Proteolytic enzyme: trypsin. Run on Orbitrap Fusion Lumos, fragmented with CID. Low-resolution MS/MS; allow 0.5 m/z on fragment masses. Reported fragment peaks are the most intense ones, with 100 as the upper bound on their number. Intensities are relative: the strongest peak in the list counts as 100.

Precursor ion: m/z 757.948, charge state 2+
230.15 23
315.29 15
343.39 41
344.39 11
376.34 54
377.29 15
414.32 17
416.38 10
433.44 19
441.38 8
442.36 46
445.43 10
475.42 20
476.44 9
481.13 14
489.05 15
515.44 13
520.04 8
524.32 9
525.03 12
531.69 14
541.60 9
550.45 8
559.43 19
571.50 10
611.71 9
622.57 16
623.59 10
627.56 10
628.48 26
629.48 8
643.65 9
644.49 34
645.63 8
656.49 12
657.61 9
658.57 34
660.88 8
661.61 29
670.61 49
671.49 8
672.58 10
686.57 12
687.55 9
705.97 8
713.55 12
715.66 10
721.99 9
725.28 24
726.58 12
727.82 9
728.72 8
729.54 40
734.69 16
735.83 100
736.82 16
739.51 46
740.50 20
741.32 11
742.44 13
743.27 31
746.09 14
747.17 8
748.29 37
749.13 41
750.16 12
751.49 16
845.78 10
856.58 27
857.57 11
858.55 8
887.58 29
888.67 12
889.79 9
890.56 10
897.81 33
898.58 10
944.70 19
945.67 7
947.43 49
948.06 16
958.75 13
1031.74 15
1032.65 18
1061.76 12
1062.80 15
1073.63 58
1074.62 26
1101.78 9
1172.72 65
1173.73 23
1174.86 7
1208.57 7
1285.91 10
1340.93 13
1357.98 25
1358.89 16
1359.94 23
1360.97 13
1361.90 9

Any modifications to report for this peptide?
Yes, specifically a TMT 6/10/11-plex tag on the N-terminus.

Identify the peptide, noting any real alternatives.
(+229.16)-IVWQTSPSLVR (prob. 98%)

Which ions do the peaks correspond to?
315.29 (a1), 343.39 (b1), 414.32 (a2), 442.36 (b2), 571.50 (y5), 628.48 (b3), 629.48 (b3 13C), 658.57 (y6), 739.51 (b4-17), 740.50 (b4-17 13C), 742.44 (y7-17), 749.13 (p-18(2+)), 887.58 (y8), 888.67 (y8 13C), 944.70 (b6), 945.67 (b6 13C), 1073.63 (y9), 1074.62 (y9 13C), 1172.72 (y10), 1173.73 (y10 13C), 1340.93 (b10)

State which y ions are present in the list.
y5, y6, y8, y9 and y10.

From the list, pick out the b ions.
b1, b2, b3, b6 and b10.

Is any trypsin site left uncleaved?
No.